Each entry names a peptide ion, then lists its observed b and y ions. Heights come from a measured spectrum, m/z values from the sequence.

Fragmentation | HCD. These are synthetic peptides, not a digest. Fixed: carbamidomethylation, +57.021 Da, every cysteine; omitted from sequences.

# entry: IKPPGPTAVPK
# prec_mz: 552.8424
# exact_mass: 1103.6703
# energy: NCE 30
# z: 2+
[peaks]
{"mz": 147.113, "i": 20} (y1+)
{"mz": 242.186, "i": 60} (b2+)
{"mz": 244.166, "i": 120} (y2+)
{"mz": 383.727, "i": 90} (y8++)
{"mz": 432.253, "i": 999} (y9++)
{"mz": 496.300, "i": 30} (y10++)
{"mz": 669.393, "i": 30} (y7+)
{"mz": 766.446, "i": 90} (y8+)
{"mz": 861.519, "i": 10} (b9+)
{"mz": 863.499, "i": 350} (y9+)

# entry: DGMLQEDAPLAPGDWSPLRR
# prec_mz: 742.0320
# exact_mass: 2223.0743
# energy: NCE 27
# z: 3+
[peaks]
{"mz": 175.119, "i": 30} (y1+)
{"mz": 304.096, "i": 589} (b3+)
{"mz": 407.738, "i": 60} (y6++)
{"mz": 417.180, "i": 180} (b4+)
{"mz": 542.288, "i": 220} (y9++)
{"mz": 545.239, "i": 50} (b5+)
{"mz": 577.807, "i": 80} (y10++)
{"mz": 634.349, "i": 30} (y11++)
{"mz": 682.875, "i": 619} (y12++)
{"mz": 718.394, "i": 490} (y13++)
{"mz": 775.907, "i": 649} (y14++)
{"mz": 814.468, "i": 120} (y6+)
{"mz": 840.429, "i": 999} (y15++)
{"mz": 860.345, "i": 30} (b8+)
{"mz": 904.458, "i": 879} (y16++)
{"mz": 961.000, "i": 380} (y17++)
{"mz": 1026.520, "i": 20} (y18++)
{"mz": 1141.519, "i": 10} (b11+)

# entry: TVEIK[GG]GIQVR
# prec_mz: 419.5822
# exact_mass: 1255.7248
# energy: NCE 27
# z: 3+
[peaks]
{"mz": 175.119, "i": 160} (y1+)
{"mz": 201.123, "i": 390} (b2+)
{"mz": 274.187, "i": 120} (y2+)
{"mz": 330.166, "i": 120} (b3+)
{"mz": 402.246, "i": 450} (y3+)
{"mz": 407.748, "i": 310} (y6++)
{"mz": 428.250, "i": 20} (b7++)
{"mz": 443.250, "i": 20} (b4+)
{"mz": 464.290, "i": 150} (y7++)
{"mz": 515.330, "i": 120} (y4+)
{"mz": 528.812, "i": 40} (y8++)
{"mz": 572.352, "i": 999} (y5+)
{"mz": 578.346, "i": 40} (y9++)
{"mz": 742.409, "i": 20} (b6+)
{"mz": 814.489, "i": 220} (y6+)
{"mz": 927.573, "i": 20} (y7+)

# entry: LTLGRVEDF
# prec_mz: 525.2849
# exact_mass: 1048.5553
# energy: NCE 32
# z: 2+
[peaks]
{"mz": 166.086, "i": 110} (y1+)
{"mz": 215.139, "i": 190} (b2+)
{"mz": 281.113, "i": 80} (y2+)
{"mz": 418.219, "i": 40} (y7++)
{"mz": 541.346, "i": 20} (b5+)
{"mz": 665.325, "i": 20} (y5+)
{"mz": 722.347, "i": 450} (y6+)
{"mz": 769.457, "i": 90} (b7+)
{"mz": 835.431, "i": 999} (y7+)
{"mz": 884.484, "i": 110} (b8+)
{"mz": 936.479, "i": 480} (y8+)

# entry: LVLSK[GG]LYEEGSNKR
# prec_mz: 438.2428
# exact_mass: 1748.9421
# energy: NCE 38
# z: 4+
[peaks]
{"mz": 175.119, "i": 749} (y1+)
{"mz": 213.160, "i": 500} (b2+)
{"mz": 252.648, "i": 100} (y4++)
{"mz": 281.159, "i": 200} (y5++)
{"mz": 303.214, "i": 240} (y2+)
{"mz": 345.680, "i": 110} (y6++)
{"mz": 417.257, "i": 250} (y3+)
{"mz": 491.733, "i": 200} (y8++)
{"mz": 504.289, "i": 200} (y4+)
{"mz": 548.275, "i": 150} (y9++)
{"mz": 561.310, "i": 999} (y5+)
{"mz": 690.353, "i": 999} (y6+)
{"mz": 819.396, "i": 869} (y7+)
{"mz": 982.459, "i": 909} (y8+)
{"mz": 1095.543, "i": 569} (y9+)

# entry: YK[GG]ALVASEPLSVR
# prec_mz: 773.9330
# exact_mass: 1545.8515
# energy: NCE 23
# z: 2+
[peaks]
{"mz": 175.119, "i": 60} (y1+)
{"mz": 361.219, "i": 40} (y3+)
{"mz": 406.208, "i": 440} (b2+)
{"mz": 477.246, "i": 310} (b3+)
{"mz": 571.356, "i": 270} (y5+)
{"mz": 590.330, "i": 350} (b4+)
{"mz": 689.398, "i": 589} (b5+)
{"mz": 692.401, "i": 60} (y12++)
{"mz": 700.399, "i": 140} (y6+)
{"mz": 760.435, "i": 270} (b6+)
{"mz": 787.431, "i": 460} (y7+)
{"mz": 847.467, "i": 110} (b7+)
{"mz": 858.468, "i": 999} (y8+)
{"mz": 957.536, "i": 619} (y9+)
{"mz": 976.510, "i": 200} (b8+)
{"mz": 1070.620, "i": 440} (y10+)
{"mz": 1141.658, "i": 899} (y11+)

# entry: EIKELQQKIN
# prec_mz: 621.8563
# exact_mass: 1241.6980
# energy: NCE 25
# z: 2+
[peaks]
{"mz": 133.061, "i": 39} (y1+)
{"mz": 243.134, "i": 39} (b2+)
{"mz": 246.145, "i": 78} (y2+)
{"mz": 371.229, "i": 20} (b3+)
{"mz": 374.240, "i": 59} (y3+)
{"mz": 499.287, "i": 78} (b8++)
{"mz": 500.271, "i": 59} (b4+)
{"mz": 500.793, "i": 235} (y8++)
{"mz": 502.298, "i": 59} (y4+)
{"mz": 555.830, "i": 392} (b9++)
{"mz": 557.335, "i": 137} (y9++)
{"mz": 613.356, "i": 999} (b5+)
{"mz": 630.357, "i": 78} (y5+)
{"mz": 741.414, "i": 39} (b6+)
{"mz": 743.441, "i": 78} (y6+)
{"mz": 869.473, "i": 59} (b7+)
{"mz": 872.484, "i": 98} (y7+)
{"mz": 997.568, "i": 98} (b8+)
{"mz": 1000.579, "i": 59} (y8+)

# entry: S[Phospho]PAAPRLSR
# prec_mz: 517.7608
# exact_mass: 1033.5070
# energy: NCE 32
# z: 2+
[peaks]
{"mz": 175.119, "i": 50} (y1+)
{"mz": 314.698, "i": 80} (y5++)
{"mz": 336.096, "i": 10} (b3+)
{"mz": 350.217, "i": 90} (y6++)
{"mz": 375.235, "i": 10} (y3+)
{"mz": 385.735, "i": 170} (y7++)
{"mz": 434.262, "i": 999} (y8++)
{"mz": 628.389, "i": 30} (y5+)
{"mz": 699.426, "i": 30} (y6+)

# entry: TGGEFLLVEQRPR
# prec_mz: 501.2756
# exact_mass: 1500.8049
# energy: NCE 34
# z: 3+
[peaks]
{"mz": 159.076, "i": 679} (b2+)
{"mz": 175.119, "i": 100} (y1+)
{"mz": 216.098, "i": 290} (b3+)
{"mz": 272.172, "i": 190} (y2+)
{"mz": 278.669, "i": 250} (y4++)
{"mz": 343.191, "i": 60} (y5++)
{"mz": 345.140, "i": 90} (b4+)
{"mz": 392.725, "i": 200} (y6++)
{"mz": 428.273, "i": 20} (y3+)
{"mz": 449.267, "i": 500} (y7++)
{"mz": 492.209, "i": 10} (b5+)
{"mz": 505.809, "i": 579} (y8++)
{"mz": 556.331, "i": 120} (y4+)
{"mz": 579.343, "i": 849} (y9++)
{"mz": 643.864, "i": 240} (y10++)
{"mz": 672.375, "i": 769} (y11++)
{"mz": 685.374, "i": 60} (y5+)
{"mz": 700.886, "i": 999} (y12++)
{"mz": 784.442, "i": 60} (y6+)
{"mz": 897.526, "i": 50} (y7+)
{"mz": 1010.611, "i": 10} (y8+)

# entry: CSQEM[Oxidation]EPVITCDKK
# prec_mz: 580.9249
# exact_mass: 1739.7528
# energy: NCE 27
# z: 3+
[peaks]
{"mz": 147.113, "i": 210} (y1+)
{"mz": 248.070, "i": 170} (b2+)
{"mz": 275.208, "i": 380} (y2+)
{"mz": 326.160, "i": 100} (y5++)
{"mz": 376.129, "i": 80} (b3+)
{"mz": 382.702, "i": 150} (y6++)
{"mz": 480.763, "i": 729} (y8++)
{"mz": 505.171, "i": 110} (b4+)
{"mz": 550.265, "i": 100} (y4+)
{"mz": 618.802, "i": 190} (y10++)
{"mz": 651.313, "i": 579} (y5+)
{"mz": 652.207, "i": 200} (b5+)
{"mz": 683.323, "i": 180} (y11++)
{"mz": 747.352, "i": 340} (y12++)
{"mz": 764.397, "i": 999} (y6+)
{"mz": 781.249, "i": 669} (b6+)
{"mz": 790.868, "i": 280} (y13++)
{"mz": 863.466, "i": 190} (y7+)
{"mz": 960.518, "i": 549} (y8+)
{"mz": 977.370, "i": 270} (b8+)

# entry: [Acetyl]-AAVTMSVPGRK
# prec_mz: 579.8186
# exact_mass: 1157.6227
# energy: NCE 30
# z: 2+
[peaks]
{"mz": 147.113, "i": 30} (y1+)
{"mz": 185.092, "i": 390} (b2+)
{"mz": 284.160, "i": 519} (b3+)
{"mz": 322.198, "i": 20} (y6++)
{"mz": 360.235, "i": 30} (y3+)
{"mz": 385.208, "i": 440} (b4+)
{"mz": 387.718, "i": 60} (y7++)
{"mz": 438.242, "i": 220} (y8++)
{"mz": 457.288, "i": 749} (y4+)
{"mz": 487.776, "i": 130} (y9++)
{"mz": 516.249, "i": 30} (b5+)
{"mz": 523.295, "i": 100} (y10++)
{"mz": 556.357, "i": 200} (y5+)
{"mz": 603.281, "i": 30} (b6+)
{"mz": 643.389, "i": 659} (y6+)
{"mz": 702.349, "i": 40} (b7+)
{"mz": 774.429, "i": 480} (y7+)
{"mz": 875.477, "i": 999} (y8+)
{"mz": 974.545, "i": 50} (y9+)
{"mz": 1012.524, "i": 10} (b10+)
{"mz": 1045.582, "i": 20} (y10+)

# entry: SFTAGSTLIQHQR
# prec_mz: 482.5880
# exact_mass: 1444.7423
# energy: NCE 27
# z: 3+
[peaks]
{"mz": 175.119, "i": 145} (y1+)
{"mz": 235.108, "i": 354} (b2+)
{"mz": 303.178, "i": 145} (y2+)
{"mz": 336.155, "i": 97} (b3+)
{"mz": 397.735, "i": 113} (y6++)
{"mz": 440.236, "i": 226} (y3+)
{"mz": 448.259, "i": 48} (y7++)
{"mz": 491.775, "i": 193} (y8++)
{"mz": 520.286, "i": 644} (y9++)
{"mz": 555.804, "i": 580} (y10++)
{"mz": 568.295, "i": 435} (y4+)
{"mz": 606.328, "i": 999} (y11++)
{"mz": 681.379, "i": 354} (y5+)
{"mz": 794.463, "i": 161} (y6+)
{"mz": 895.511, "i": 113} (y7+)
{"mz": 1039.564, "i": 161} (y9+)